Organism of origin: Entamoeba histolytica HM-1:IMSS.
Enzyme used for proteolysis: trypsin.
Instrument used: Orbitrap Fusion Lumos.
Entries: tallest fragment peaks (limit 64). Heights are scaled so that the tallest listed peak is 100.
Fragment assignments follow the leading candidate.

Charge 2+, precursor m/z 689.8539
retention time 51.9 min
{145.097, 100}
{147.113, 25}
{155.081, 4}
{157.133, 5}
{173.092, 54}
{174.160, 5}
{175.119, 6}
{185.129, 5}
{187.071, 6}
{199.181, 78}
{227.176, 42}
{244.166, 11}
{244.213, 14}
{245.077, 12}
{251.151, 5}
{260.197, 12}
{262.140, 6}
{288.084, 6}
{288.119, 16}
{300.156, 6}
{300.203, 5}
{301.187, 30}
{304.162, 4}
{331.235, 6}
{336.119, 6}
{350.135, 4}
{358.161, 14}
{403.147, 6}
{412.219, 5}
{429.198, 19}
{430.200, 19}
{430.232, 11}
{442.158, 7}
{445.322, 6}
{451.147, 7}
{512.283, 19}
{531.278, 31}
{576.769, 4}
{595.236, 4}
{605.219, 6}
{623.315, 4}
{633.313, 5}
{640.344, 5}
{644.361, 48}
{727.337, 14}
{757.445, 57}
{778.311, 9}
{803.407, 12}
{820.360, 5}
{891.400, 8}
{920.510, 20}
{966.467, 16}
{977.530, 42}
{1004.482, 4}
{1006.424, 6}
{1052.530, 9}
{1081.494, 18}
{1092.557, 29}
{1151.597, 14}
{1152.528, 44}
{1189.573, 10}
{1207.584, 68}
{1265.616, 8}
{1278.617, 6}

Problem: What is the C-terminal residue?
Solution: Lysine, symbol K.

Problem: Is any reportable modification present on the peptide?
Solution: No, none to report.

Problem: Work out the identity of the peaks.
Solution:
- 147.113: y1
- 199.181: a2
- 227.176: b2
- 262.140: y2
- 300.156: int. LAD
- 350.135: int. ADY
- 442.158: int. DYY
- 512.283: y4
- 576.769: y9++
- 623.315: y5-NH3
- 633.313: y10++
- 640.344: y5
- 803.407: y6
- 966.467: y7
- 1004.482: b8
- 1081.494: y8
- 1152.528: y9
- 1265.616: y10

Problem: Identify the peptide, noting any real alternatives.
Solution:
  ILADYYQHLDK, 99%
Probable second peptide in the scan: TADDGYILTEGPK (2+), giving b2 173.092, y2 244.166, b3 288.119, y3 301.187, b4 403.147, y4 430.232, y5 531.278, y6 644.361, y7 757.445, y8 920.510, y9 977.530, y10 1092.557, y11 1207.584, y12 1278.617